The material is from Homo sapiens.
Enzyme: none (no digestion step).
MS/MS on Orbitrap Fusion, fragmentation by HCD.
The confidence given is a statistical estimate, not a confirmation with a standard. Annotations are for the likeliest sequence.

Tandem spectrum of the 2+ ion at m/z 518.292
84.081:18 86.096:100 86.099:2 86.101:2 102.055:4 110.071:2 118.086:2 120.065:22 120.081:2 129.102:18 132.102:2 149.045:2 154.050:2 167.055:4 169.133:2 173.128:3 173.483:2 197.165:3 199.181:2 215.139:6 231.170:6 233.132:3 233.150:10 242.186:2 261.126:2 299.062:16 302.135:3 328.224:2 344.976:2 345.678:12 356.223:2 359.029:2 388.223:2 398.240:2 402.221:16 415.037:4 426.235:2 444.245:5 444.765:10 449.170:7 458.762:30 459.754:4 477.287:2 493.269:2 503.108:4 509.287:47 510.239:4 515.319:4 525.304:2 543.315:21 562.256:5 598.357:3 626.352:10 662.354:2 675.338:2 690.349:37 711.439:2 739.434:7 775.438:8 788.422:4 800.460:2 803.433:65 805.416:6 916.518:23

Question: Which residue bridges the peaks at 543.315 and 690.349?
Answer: The gap amounts to 147.034; the matching residue is methionine (M) with oxidation at residue mass 147.035.

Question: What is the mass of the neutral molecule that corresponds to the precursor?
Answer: 1034.569 Da = 2 × (m/z − 1.00728).

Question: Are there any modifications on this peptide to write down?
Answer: Affirmative: oxidation on M6.

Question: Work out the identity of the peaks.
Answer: 120.065 (y1), 233.150 (y2), 493.269 (y4), 242.186 (b2), 444.245 (b4), 543.315 (b5), 690.349 (b6), 345.678 (b6^2+), 803.433 (b7), 402.221 (b7^2+), 916.518 (b8), 458.762 (b8^2+), 102.055 (y1-H2O), 215.139 (y2-H2O), 328.224 (y3-H2O), 426.235 (b4-H2O), 525.304 (b5-H2O), 626.352 (b6-CH4SO), 739.434 (b7-CH4SO), 515.319 (a5), 662.354 (a6), 775.438 (a7), 509.287 (p-H2O^2+), 233.132 (int(M(ox)I-CO)), 261.126 (int(M(ox)I)), 302.135 (int(SDV)), 449.170 (int(SDVM(ox))), 84.081 (immonium K-NH3), 86.096 (immonium L/I)

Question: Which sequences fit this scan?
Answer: KLSDVM(ox)ILT (0.99)

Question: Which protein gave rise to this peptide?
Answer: Sodium channel protein type 3 subunit alpha (SCN3A, Q9NY46), residues 246 to 254 (other genes whose proteins hold it: 5).

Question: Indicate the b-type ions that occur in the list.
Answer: b2, b4, b5, b6, b7 and b8.

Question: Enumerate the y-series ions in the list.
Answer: y1, y2 and y4.